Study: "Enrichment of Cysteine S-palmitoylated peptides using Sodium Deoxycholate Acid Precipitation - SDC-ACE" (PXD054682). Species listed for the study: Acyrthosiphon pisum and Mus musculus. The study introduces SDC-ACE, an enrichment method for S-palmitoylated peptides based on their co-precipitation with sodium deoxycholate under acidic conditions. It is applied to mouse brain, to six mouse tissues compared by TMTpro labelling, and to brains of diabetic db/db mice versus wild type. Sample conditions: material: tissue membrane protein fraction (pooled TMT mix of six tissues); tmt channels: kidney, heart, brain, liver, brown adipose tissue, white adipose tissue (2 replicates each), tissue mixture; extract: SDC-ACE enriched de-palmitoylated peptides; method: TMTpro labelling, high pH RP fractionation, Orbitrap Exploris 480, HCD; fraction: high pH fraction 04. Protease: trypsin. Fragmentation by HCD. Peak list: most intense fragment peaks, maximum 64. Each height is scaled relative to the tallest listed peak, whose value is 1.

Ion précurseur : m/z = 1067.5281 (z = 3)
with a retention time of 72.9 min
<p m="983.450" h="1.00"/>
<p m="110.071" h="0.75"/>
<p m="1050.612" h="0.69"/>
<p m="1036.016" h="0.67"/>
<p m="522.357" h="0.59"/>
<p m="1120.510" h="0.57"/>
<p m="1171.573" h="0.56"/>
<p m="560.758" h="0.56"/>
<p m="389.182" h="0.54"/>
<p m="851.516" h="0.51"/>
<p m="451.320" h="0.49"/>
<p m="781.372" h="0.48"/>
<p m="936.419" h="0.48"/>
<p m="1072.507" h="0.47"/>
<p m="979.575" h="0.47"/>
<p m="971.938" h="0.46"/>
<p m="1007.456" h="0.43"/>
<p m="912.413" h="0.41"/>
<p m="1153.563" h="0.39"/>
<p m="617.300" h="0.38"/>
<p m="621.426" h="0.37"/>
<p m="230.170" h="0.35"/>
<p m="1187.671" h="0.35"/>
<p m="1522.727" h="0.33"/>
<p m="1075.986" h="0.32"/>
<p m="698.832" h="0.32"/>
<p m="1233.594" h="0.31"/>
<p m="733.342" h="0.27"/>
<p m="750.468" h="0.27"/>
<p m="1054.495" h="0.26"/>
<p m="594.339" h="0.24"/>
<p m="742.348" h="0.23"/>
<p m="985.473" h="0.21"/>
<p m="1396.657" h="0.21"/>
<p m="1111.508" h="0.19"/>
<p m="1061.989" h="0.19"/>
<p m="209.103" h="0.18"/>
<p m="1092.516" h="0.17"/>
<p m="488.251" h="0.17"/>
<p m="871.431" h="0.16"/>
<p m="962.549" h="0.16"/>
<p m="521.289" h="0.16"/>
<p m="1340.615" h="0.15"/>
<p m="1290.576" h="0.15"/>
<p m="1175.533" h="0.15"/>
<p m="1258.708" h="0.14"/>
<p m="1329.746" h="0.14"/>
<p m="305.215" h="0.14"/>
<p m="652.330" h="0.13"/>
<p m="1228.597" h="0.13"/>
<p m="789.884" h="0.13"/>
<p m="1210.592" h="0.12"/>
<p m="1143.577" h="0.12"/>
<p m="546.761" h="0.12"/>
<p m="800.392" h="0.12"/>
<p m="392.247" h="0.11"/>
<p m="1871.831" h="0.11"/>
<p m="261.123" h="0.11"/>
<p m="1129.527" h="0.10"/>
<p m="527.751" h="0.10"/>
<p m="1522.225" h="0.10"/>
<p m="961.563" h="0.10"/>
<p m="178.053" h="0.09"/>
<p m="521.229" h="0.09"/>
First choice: (tmtpro)-SEMEMAHLYSLC(cam)DAAHAQTEVAK(tmtpro) - very high, 99%
Modified residues: a TMTpro tag on the N-terminus, carbamidomethylation on C12 and a TMTpro tag on K23 | Molecular formula: C124[13C]14H220N32[15N]4O44S3 | Calculated monoisotopic mass: 3199.5597 Da | Precursor mass error: +0.9 ppm | Matched intensity: 70% | Order not fixed by the main ion series: L11-D13
Fragment matches:
Imm-H	110.07
internal-AH	209.10
intact tag	305.22
b1	392.25
y1	451.32
b2	521.29
y2	522.36
b7^2	560.76
y8^2	594.34
b8^2	617.30
y3	621.43
b3	652.33
b9^2	698.83
b10-18^2	733.34
b10^2	742.35
y4	750.47
b4	781.37
b11-18^2	789.88
y5	851.52
b5	912.41
b13^2	936.42
y6-18	961.56
y6-17	962.55
b14^2	971.94
y6	979.58
b6	983.45
b15^2	1007.46
y7	1050.61
b16^2	1075.99
a7	1092.52
b17^2	1111.51
b7	1120.51
b18^2	1175.53
y8	1187.67
b8	1233.59
y9	1258.71
b20^2	1290.58
y10	1329.75
b9	1396.66
b13	1871.83